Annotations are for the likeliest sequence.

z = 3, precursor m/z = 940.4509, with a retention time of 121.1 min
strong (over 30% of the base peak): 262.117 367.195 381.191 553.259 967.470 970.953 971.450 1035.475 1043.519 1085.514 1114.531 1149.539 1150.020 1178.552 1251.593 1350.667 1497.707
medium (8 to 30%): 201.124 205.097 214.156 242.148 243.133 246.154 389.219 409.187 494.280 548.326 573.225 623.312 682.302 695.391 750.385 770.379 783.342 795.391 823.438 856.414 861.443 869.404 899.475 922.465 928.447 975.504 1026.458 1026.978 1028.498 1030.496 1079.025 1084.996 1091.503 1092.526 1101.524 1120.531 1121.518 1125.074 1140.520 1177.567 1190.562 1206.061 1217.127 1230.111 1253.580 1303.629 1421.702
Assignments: 367.195 = y(3), 553.259 = y(5), 682.302 = y(6), 795.391 = y(7), 967.470 = y(9), 1114.531 = y(10), 1251.593 = y(11), 1350.667 = y(12), 856.414 = y(15)^2+, 970.953 = y(18)^2+, 1035.475 = y(19)^2+, 1084.996 = y(20)^2+, 1149.539 = y(21)^2+, 1206.061 = y(22)^2+, 205.097 = b(2), 262.117 = b(3), 409.187 = b(4), 750.385 = b(7), 1026.458 = y(19)-H2O^2+, 1026.978 = y(19)-NH3^2+, 1140.520 = y(21)-H2O^2+, 381.191 = a(4), 243.133 = int. IE, 971.450 = y(18)^2+ isotope
Matches:
#1 GFGFIEVEGGDDVFVHFTAIEGEGYK 90%
Mods: none | Elemental formula: C131H183N29O41 | Calculated monoisotopic mass: 2818.3126 Da | Mass error: +6.5 ppm | Share of listed intensity explained: 49% | Cleavages seen: 16 of 25 | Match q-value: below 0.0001 | Protein match: RNA-helicase co-factor (BATR1942_08815, A0ABM5LXX8) | Precursor neutral mass: 2818.331 Da

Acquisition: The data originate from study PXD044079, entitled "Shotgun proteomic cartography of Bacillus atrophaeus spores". Sample: Bacillus atrophaeus ATCC 9372. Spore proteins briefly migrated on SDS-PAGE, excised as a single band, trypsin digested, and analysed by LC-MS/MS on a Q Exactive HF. The sample: strain: ATCC 9372; material: spores; extract: SDS-PAGE single band, trypsin digest. The enzyme used for digestion was trypsin. Measured on Q Exactive HF.